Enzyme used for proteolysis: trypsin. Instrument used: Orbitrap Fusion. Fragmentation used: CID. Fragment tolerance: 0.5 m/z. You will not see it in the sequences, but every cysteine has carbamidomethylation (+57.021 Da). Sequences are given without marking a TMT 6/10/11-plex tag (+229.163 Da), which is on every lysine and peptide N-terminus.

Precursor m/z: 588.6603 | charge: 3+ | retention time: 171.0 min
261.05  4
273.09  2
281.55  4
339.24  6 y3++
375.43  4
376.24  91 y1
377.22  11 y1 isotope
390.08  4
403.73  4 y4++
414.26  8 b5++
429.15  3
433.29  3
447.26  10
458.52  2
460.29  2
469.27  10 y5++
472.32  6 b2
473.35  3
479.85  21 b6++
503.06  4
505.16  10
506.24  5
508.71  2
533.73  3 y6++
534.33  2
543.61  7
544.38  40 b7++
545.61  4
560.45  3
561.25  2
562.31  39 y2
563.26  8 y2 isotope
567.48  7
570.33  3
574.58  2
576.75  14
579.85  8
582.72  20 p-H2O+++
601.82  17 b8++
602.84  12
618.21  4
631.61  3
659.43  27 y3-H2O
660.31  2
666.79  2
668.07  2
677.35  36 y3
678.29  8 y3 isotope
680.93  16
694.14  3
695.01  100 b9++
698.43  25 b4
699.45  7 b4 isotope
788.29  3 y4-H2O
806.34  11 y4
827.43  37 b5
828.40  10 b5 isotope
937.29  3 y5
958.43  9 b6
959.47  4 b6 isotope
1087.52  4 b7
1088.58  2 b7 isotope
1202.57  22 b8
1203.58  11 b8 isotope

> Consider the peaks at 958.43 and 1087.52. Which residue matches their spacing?
The peaks are 129.09 apart, matching glutamate (E) with residue mass 129.04.

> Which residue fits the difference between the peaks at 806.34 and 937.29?
The gap is 130.95, which matches methionine (M), residue mass 131.04.

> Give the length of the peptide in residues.
10 residues.

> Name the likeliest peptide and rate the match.
1. ELLIEMEDWK 0.99

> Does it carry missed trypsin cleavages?
No missed cleavages.

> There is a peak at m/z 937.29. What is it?
The ion at m/z 937.29 is y5, corresponding to the last 5 residues (MEDWK), charge 1+.

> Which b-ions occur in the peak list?
b2, b4, b5, b6, b7, b8 and b9.